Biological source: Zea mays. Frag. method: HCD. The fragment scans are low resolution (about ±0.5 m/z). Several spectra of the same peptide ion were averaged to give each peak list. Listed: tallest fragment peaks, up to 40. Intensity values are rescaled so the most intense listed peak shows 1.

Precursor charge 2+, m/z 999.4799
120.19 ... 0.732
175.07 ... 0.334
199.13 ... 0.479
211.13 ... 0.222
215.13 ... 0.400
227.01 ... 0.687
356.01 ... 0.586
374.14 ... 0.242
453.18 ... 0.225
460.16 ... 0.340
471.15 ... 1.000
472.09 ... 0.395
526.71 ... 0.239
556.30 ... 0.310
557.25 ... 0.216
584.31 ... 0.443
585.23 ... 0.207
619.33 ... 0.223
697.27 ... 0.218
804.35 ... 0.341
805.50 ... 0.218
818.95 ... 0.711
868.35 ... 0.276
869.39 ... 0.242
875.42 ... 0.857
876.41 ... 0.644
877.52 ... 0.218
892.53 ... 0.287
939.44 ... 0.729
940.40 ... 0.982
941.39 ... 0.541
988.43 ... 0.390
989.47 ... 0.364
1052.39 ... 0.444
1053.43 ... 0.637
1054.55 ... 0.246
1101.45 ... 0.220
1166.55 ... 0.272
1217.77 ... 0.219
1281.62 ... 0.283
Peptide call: VDFPEEDLIAN[Deamidated]FM[Oxidation]SVVR, 99%
Calculated mass: 1996.9452 Da
Peak annotations:
imm F: 120.19
y1: 175.07
b2: 215.13
y4: 460.16
y8(2+): 471.15
y10(2+): 584.31
y12-H2O(2+) or y12-NH3(2+): 697.27
y14(2+): 818.95
y7: 869.39
y15(2+): 892.53
y8: 940.40
y8 13C: 941.39
y9: 1053.43
y9 13C: 1054.55
a10: 1101.45
y10: 1166.55
y11: 1281.62